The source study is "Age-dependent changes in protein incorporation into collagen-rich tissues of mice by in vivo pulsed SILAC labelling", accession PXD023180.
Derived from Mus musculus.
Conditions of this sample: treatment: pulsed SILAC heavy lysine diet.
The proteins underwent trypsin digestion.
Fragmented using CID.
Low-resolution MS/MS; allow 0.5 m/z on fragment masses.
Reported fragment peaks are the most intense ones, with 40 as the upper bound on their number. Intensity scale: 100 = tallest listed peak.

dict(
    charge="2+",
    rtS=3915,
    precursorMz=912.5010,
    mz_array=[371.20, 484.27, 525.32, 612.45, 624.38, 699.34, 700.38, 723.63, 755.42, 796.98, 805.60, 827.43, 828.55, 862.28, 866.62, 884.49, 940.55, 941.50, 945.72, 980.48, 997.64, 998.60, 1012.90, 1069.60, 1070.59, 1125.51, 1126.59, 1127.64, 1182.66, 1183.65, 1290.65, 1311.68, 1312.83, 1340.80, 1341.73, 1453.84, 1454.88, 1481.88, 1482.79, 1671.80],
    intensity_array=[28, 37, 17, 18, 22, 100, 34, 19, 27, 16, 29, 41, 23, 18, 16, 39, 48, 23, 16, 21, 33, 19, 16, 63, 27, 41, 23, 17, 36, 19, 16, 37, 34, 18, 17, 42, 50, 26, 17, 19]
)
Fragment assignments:
y6	699.34
y9	1069.60
y8	940.55
b13	1453.84
b10	1125.51
y7	827.43
b8	884.49
y11	1311.68
y4	484.27
y10	1182.66
y6 13C	700.38
y11 13C	1312.83
b9	997.64
y14++	805.60
y3	371.20
y9 13C	1070.59
b7	755.42
y13	1481.88
y7 13C	828.55
b10 13C	1126.59
y8 13C	941.50
b6-H2O	624.38
b9-NH3	980.48
b15	1671.80
y10 13C	1183.65
b9 13C	998.60
y15++	862.28
b12	1340.80
y5	612.45
y13 13C	1482.79
b12 13C	1341.73
Ranking:
  TLQGLEIELQSQLSMK[+6.0201] (prob. 0.70)
  TIQGLEIELQSQLSMK[+6.0201] (prob. 0.25)
Neutral mass: 1822.987 Da